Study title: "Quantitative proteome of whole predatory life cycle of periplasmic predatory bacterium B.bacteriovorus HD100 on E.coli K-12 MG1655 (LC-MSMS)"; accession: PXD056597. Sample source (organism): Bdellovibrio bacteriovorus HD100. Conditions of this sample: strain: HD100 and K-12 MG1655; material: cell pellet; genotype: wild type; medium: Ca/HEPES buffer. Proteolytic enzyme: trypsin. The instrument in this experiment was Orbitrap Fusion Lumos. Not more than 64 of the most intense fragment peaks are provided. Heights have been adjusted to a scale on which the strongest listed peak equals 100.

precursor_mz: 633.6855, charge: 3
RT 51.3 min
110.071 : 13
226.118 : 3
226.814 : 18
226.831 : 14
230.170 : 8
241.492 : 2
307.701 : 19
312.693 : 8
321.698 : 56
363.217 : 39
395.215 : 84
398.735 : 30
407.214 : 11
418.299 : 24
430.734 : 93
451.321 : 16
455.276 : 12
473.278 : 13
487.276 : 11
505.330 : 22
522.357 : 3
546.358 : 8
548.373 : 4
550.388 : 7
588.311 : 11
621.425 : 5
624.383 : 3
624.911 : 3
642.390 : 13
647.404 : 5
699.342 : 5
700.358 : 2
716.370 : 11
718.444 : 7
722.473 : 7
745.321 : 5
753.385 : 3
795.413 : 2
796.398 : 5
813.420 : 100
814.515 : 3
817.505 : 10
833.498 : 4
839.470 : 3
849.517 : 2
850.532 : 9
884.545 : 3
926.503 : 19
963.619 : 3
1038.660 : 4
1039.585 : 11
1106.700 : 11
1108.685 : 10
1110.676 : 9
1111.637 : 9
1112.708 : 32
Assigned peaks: 588.31 is y5, 716.37 is y6, 813.42 is y7, 407.21 is y7^2, 926.50 is y8, 1039.59 is y9, 418.30 is b1, 505.33 is b2, 642.39 is b3, 321.70 is b3^2, 395.22 is b4^2, 430.73 is b5^2, 487.28 is b6^2, 699.34 is y6-NH3, 795.41 is y7-H2O, 796.40 is y7-NH3, 624.38 is b3-H2O, 312.69 is b3-H2O^2, 226.12 is int(PQ), 110.07 is imm(H)
Potential peptides:
1. [+304.2071]-ISHM[+15.9949]ALLPQGQVER (confidence 99%)
Precursor error: -1.2 ppm
Share of listed intensity explained: 60%
From protein: Succinate dehydrogenase subunit B (sdhB, Q6MRP9)
Taxon: Bdellovibrio bacteriovorus
Order not shown by the fragments: G10-R14